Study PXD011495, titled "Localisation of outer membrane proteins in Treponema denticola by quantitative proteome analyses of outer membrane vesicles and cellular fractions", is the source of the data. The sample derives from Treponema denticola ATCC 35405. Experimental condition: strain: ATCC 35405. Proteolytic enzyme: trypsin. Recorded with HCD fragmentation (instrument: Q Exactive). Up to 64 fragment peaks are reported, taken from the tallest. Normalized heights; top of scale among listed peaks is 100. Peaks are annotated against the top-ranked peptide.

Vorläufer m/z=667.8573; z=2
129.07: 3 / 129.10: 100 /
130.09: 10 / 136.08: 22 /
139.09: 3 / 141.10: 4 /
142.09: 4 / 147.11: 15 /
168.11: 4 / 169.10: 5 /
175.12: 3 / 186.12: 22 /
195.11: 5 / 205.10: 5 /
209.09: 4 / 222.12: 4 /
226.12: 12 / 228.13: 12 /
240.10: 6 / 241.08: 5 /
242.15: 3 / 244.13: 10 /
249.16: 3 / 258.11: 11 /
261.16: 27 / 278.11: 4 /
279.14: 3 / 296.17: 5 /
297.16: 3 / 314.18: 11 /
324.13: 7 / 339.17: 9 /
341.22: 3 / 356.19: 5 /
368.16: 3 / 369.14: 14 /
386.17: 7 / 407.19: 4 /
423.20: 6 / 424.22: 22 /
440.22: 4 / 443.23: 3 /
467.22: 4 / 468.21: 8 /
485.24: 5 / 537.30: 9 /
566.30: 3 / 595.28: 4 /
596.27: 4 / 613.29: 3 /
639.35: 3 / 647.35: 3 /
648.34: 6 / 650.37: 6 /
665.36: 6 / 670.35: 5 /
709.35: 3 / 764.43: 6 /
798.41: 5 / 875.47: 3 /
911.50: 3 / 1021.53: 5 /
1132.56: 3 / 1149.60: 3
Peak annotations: 147.11 -> y(1); 261.16 -> y(2); 424.22 -> y(3); 537.30 -> y(4); 665.36 -> y(5); 764.43 -> y(6); 1021.53 -> y(8); 1149.60 -> y(9); 639.35 -> y(10)²⁺; 186.12 -> b(2); 314.18 -> b(3); 443.23 -> b(4); 670.35 -> b(6); 798.41 -> b(7); 911.50 -> b(8); 129.10 -> y(1)-H2O; 130.09 -> y(1)-NH3; 244.13 -> y(2)-NH3; 407.19 -> y(3)-NH3; 648.34 -> y(5)-NH3; 875.47 -> y(7)-NH3; 1132.56 -> y(9)-NH3; 566.30 -> y(9)-H2O²⁺; 168.11 -> b(2)-H2O; 169.10 -> b(2)-NH3; 296.17 -> b(3)-H2O; 297.16 -> b(3)-NH3; 228.13 -> internal QV; 240.10 -> internal QE-H2O; 242.15 -> internal QI; 258.11 -> internal QE; 278.11 -> internal YN; 341.22 -> internal VQI; 356.19 -> internal QVQ; 368.16 -> internal QEQ-H2O; 386.17 -> internal QEQ; 485.24 -> internal QEQV; 136.08 -> imm Y
ID: GKQEQVQIYNK
Certainty: almost certain
Modified residues: none
Chemical formula: C58H95N17O19
Precursor error: +0.8 ppm
Matched intensity: 74%
Protein match: Chromosome partition protein Smc (smc, Q73ML2)
Location: 299-309
Residues the ladder does not order: none